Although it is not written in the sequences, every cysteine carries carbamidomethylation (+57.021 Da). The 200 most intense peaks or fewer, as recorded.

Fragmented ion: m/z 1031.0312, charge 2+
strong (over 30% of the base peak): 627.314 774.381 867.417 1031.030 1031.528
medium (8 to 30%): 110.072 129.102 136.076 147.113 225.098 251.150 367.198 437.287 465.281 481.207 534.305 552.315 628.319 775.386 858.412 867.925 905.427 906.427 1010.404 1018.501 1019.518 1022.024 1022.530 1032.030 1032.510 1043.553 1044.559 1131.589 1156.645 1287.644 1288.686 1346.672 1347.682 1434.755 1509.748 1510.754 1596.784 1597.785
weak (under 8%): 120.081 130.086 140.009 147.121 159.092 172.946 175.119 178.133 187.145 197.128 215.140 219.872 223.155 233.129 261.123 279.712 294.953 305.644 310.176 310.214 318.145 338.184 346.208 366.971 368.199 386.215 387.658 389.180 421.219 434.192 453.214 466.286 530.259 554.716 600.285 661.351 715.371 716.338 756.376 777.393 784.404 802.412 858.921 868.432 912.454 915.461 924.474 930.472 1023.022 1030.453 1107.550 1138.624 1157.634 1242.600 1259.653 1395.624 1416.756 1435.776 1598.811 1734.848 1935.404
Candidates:
1. ITLHSYSQLLMFPYGYK | firm
Modified residues: none | Monoisotopic mass: 2060.0441 Da | Precursor error: +1.8 ppm | Matched intensity: 84% | Backbone bonds with an ion: 15 of 16 | Protein match: Carboxypeptidase A2 (CPA2, P48052) | Protein positions: 303-319 | Protein's organism: Homo sapiens | Stretches of unproven order: I1-T2
Identified fragments: 147.113 is y1, 310.176 is y2, 367.198 is y3, 530.259 is y4, 627.314 is y5, 774.381 is y6, 905.427 is y7, 1018.501 is y8, 1131.589 is y9, 1259.653 is y10, 1346.672 is y11, 1509.748 is y12, 1596.784 is y13, 867.417 is y14²⁺, 215.140 is b2, 465.281 is b4, 552.315 is b5, 715.371 is b6, 802.412 is b7, 930.472 is b8, 1043.553 is b9, 1156.645 is b10, 1434.755 is b12, 129.102 is y1-H2O, 130.086 is y1-NH3, 858.412 is y14-H2O²⁺, 915.461 is y15-NH3²⁺, 197.128 is b2-H2O, 310.214 is b3-H2O, 534.305 is b5-H2O, 784.404 is b7-H2O, 912.454 is b8-H2O, 1138.624 is b10-H2O, 1416.756 is b12-H2O, 1734.848 is b15-NH3, 187.145 is a2, 437.287 is a4, 1022.024 is precursor-H2O²⁺, 1031.030 is precursor²⁺, 223.155 is internal LH-CO, 225.098 is internal HS, 233.129 is internal PY-CO, 251.150 is internal LH, 261.123 is internal PY, 318.145 is internal PYG, 338.184 is internal LHS, 481.207 is internal PYGY, 110.072 is imm H, 120.081 is imm F, 136.076 is imm Y, 368.199 is y3 iso1, 466.286 is b4 iso1, 628.319 is y5 iso1, 775.386 is y6 iso1, 858.921 is y14-H2O²⁺ iso1, 867.925 is y14²⁺ iso1, 868.432 is y14²⁺ iso2, 906.427 is y7 iso1, 1022.530 is precursor-H2O²⁺ iso1, 1031.528 is precursor²⁺ iso1, 1032.030 is precursor²⁺ iso2, 1044.559 is b9 iso1, 1347.682 is y11 iso1, 1510.754 is y12 iso1, 1597.785 is y13 iso1

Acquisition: Sample species: Homo sapiens. Fragmentation technique: HCD.